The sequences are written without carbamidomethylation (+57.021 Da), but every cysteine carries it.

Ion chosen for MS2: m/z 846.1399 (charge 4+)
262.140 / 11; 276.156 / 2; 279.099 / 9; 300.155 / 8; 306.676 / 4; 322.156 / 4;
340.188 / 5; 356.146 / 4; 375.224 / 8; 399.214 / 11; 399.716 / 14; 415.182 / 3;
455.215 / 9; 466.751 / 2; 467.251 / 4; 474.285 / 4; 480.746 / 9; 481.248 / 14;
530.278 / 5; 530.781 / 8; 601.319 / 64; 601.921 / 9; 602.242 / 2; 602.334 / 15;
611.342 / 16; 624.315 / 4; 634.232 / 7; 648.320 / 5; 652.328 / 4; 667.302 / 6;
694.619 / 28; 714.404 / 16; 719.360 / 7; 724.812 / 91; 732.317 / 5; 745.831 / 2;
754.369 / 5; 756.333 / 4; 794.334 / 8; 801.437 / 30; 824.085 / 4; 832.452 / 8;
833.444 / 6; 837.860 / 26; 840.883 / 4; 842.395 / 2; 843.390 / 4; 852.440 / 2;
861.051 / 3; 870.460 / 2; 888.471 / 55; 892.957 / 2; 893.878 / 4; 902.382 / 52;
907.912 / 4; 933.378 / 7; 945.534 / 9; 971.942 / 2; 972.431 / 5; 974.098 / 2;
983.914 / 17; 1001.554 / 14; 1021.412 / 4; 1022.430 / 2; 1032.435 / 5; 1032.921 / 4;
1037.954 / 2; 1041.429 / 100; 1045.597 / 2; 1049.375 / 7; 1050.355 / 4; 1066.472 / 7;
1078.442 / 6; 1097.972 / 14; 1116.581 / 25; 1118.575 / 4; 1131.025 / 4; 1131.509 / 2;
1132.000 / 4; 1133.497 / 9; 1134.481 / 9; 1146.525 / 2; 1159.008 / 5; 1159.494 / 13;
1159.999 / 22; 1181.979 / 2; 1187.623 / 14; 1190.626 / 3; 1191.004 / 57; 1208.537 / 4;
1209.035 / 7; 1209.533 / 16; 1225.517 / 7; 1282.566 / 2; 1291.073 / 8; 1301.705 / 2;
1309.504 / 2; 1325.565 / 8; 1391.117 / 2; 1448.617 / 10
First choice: DAHRYGMRGMSADPEEYDLADLSSLPEIDK (prob. 99%)
Formula: C143H221N39O52S2
Precursor error: +0.5 ppm
Intensity explained: 68%
Bond coverage: 16 of 29
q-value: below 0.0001
From protein: NADPH--cytochrome P450 reductase (Por, P37040)
Organism: Mus musculus
Residues whose order the peaks leave open: D1-Y5, G6-A12, P14-E15, P26-E27, D29-K30
Marked peaks: 262.140 (y2), 279.099 (internal YD), 300.155 (internal DLA), 322.156 (b5++), 340.188 (internal LPE), 356.146 (internal PEE), 375.224 (y3), 415.182 (internal DLAD), 455.215 (internal PEID), 601.319 (y5), 601.921 (b16+++), 634.232 (internal PEEYD), 667.302 (b12++), 694.619 (b18+++), 714.404 (y6), 724.812 (b13++), 732.317 (b19+++), 794.334 (b21+++), 801.437 (y7), 837.860 (b15++), 861.051 (b23+++), 870.460 (y8-H2O), 888.471 (y8), 893.878 (b16-NH3++), 902.382 (b16++), 983.914 (b17++), 1001.554 (y9), 1032.921 (b18-NH3++), 1041.429 (b18++), 1097.972 (b19++), 1116.581 (y10), 1133.497 (b20++), 1187.623 (y11), 1191.004 (b21++), 1291.073 (b23++), 1325.565 (b24-H2O++), 1391.117 (b25++), 1448.617 (b13)

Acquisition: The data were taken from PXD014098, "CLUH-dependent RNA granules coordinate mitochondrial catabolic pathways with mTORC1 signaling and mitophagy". The sample derives from Mus musculus. Experimental condition: material: primary hepatocytes; genotype: liver-specific Cluh knockout. Protein digestion was performed with trypsin. Fragmentation by HCD; spectra measured on Q Exactive.